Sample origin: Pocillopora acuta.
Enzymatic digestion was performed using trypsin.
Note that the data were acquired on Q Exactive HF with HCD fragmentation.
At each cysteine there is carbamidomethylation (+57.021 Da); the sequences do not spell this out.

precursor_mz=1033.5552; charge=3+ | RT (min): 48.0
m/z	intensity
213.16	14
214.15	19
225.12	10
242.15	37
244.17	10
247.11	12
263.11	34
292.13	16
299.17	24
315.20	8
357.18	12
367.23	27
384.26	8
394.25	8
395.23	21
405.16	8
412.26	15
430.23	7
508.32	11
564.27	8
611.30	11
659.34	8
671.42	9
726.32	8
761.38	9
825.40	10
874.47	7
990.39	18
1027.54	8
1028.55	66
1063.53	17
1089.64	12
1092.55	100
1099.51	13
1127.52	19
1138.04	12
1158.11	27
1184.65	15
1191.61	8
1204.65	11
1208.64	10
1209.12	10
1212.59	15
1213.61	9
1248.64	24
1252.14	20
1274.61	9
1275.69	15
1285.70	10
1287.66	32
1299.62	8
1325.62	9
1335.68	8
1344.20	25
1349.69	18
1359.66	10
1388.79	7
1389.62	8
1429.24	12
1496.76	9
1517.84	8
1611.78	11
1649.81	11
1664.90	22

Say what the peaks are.
244.17,y2
315.20,y3
430.23,y4
1089.64,y10
1204.65,y11
1275.69,y12
1388.79,y13
1517.84,y14
1664.90,y15
1158.11,y21++
1208.64,y22++
1252.14,y23++
1287.66,y24++
1344.20,y25++
1429.24,y27++
242.15,b2
299.17,b3
412.26,b4
1335.68,b13
225.12,b2-NH3
394.25,b4-H2O
395.23,b4-NH3
508.32,b5-NH3
659.34,b13-H2O++
214.15,a2
384.26,a4
1027.54,prec-H2O+++
357.18,int. ASTP

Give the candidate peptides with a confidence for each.
#1 QLGIIASTPTSEHVFELADFATVLKDAPK (prob. 99%)